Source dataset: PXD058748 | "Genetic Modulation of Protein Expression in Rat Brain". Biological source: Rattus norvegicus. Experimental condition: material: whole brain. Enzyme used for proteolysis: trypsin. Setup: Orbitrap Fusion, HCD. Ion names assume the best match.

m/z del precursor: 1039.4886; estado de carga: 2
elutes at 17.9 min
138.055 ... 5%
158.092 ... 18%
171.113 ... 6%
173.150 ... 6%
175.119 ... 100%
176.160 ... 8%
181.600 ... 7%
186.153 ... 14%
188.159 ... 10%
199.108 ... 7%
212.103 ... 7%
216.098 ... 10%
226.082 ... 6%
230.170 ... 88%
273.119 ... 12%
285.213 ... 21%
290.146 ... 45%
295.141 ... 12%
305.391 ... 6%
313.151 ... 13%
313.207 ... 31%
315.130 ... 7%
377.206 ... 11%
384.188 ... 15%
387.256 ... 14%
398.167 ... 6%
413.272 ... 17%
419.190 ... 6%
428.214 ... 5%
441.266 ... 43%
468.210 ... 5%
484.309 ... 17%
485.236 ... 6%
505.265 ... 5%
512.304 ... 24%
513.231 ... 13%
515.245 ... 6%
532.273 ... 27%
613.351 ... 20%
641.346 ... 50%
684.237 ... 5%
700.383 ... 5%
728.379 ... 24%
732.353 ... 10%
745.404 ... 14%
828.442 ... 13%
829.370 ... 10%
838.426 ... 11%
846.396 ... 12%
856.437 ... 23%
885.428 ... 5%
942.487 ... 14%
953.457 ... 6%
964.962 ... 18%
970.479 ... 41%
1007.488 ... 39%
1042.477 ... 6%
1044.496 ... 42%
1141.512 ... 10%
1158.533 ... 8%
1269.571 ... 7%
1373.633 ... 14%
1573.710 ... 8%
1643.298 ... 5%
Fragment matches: 175.119 y1+ +R, 290.146 y2+ +D, 419.190 y3+ +E, 532.273 y4+ +L, 732.353 y6+ +AE, 846.396 y7+ +N, 1044.496 y9+ +PT, 1158.533 y10+ +N, 1373.633 y12+ +SQ, 1573.710 y14+ +AE, 377.206 b1+ +[+229.1629]-M[+15.9949], 505.265 b2+ +Q, 158.092 y1-NH3+, 273.119 y2-NH3+, 515.245 y4-NH3+, 829.370 y7-NH3+, 1141.512 y10-NH3+, 1269.571 y11-NH3+, 441.266 b2-CH4SO+, 512.304 b3-CH4SO+, 641.346 b4-CH4SO+, 728.379 b5-CH4SO+, 856.437 b6-CH4SO+, 970.479 b7-CH4SO+, 1007.488 prec-CH4SO++, 295.141 internal NPT-H2O, 313.151 internal NPT, 315.130 internal NAE, 384.188 internal PTNA, 428.214 internal NAEL, 513.231 internal PTNAE, 230.170 intact tag
Peptide: [+229.1629]-M[+15.9949]QAESQNPTNAELEDR
ID confidence: near certain, 99%
Next best: n/a
Formula: C80[13C]4H137N24[15N]O34S
Monoisotopic mass: 2076.9585 Da
Source protein: Tankyrase 1 binding protein 1 (Tnks1bp1, D3ZF26)
Residues: 1051-1066
Measured neutral mass: 2076.963 Da